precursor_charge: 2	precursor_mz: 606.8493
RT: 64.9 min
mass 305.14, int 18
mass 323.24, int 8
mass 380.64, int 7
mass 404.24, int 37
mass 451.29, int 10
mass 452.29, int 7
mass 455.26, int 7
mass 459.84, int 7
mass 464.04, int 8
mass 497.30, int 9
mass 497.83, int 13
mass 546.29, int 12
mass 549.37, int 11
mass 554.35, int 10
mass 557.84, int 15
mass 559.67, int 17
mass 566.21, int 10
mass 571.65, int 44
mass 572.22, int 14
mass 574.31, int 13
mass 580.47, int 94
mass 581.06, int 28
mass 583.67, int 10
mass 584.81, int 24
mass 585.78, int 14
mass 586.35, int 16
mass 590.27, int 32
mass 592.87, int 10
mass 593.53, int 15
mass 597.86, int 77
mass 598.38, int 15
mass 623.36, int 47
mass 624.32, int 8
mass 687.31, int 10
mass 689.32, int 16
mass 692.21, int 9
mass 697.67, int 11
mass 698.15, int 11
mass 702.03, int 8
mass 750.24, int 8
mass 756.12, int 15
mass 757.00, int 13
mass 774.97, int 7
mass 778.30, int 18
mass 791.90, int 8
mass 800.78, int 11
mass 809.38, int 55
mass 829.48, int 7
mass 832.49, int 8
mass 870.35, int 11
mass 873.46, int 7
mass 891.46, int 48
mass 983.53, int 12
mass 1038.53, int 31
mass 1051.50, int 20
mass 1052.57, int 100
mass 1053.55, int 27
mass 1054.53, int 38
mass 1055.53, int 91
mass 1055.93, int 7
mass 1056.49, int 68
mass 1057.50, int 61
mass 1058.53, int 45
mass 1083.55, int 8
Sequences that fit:
1) [TMTpro]-VGESTLFR [98%]
PTMs: a TMTpro tag on the N-terminus; Molecular formula: C48[13C]7H90N12[15N]2O16; Precursor mass error: +0.5 ppm; Explained intensity: 27%; Cleavages seen: 5 of 7; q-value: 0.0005; Organism: Streptomyces formicae; Order taken from the database: G2-E3, S4-T5
Assignments: 597.86 = precursor-H2O++, 809.38 = y7, 891.46 = b6, 623.36 = y5, 404.24 = b1, 590.27 = b3, 1038.53 = b7, 778.30 = b5, 305.14 = y2-NH3, 572.22 = b3-H2O, 624.32 = y5 M+1, 873.46 = b6-H2O

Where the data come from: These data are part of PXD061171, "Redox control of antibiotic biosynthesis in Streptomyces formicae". This one is from Streptomyces formicae. Recorded for this sample: material: whole-cell biomass; medium: SFM agar; time: 5 days growth. The proteins were cleaved with trypsin. Acquisition: CID on Orbitrap Eclipse. Expect fragment mass errors of up to 0.5 m/z.